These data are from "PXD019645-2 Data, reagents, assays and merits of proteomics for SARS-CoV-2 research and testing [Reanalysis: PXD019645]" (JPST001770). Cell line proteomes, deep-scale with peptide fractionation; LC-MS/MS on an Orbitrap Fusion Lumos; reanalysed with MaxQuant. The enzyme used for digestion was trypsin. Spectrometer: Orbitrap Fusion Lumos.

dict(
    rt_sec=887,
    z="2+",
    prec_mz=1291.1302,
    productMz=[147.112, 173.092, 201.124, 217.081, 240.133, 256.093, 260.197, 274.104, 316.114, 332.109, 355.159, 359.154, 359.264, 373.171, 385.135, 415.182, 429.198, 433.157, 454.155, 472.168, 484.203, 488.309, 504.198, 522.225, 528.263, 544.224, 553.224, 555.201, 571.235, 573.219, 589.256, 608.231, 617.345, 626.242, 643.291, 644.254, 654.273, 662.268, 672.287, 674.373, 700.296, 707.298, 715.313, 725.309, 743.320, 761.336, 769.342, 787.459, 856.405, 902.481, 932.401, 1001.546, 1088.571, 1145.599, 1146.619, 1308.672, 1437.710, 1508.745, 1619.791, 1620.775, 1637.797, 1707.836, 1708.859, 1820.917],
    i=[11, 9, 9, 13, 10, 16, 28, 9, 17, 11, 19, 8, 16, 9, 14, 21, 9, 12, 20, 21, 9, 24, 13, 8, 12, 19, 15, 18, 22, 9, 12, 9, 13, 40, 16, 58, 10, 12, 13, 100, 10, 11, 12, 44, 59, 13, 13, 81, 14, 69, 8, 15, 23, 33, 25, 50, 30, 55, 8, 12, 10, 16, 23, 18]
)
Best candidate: ATSEDGTVIAQAEYGSVDIGEEVLK
Conf.: very high
Modifications: none
Calculated mass: 2580.2443 Da
Mass error: +0.6 ppm
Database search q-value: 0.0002
Measured neutral mass: 2580.246 Da
Order not shown by the fragments: A1-T2, S3-D5, G6-T7, A10-Q11
Peaks accounted for: y1 = 147.112, b2 = 173.092, internal TV = 201.124, internal SE = 217.081, internal DGT-H2O = 256.093, y2 = 260.197, internal DGT = 274.104, internal GEE = 316.114, internal SED = 332.109, internal GSVD = 359.154, y3 = 359.264, internal DGTV = 373.171, internal DIGE = 415.182, internal IGEE = 429.198, internal TSED = 433.157, y4 = 488.309, b5 = 504.198, y5 = 617.345, b7-H2O = 644.254, b7 = 662.268, y6 = 674.373, b8-H2O = 743.320, b8 = 761.336, y7 = 787.459, b9-H2O = 856.405, y8 = 902.481, y9 = 1001.546, y10 = 1088.571, y11 = 1145.599, y12 = 1308.672, y13 = 1437.710, y14 = 1508.745, y15-NH3 = 1619.791, y16 = 1707.836, y17 = 1820.917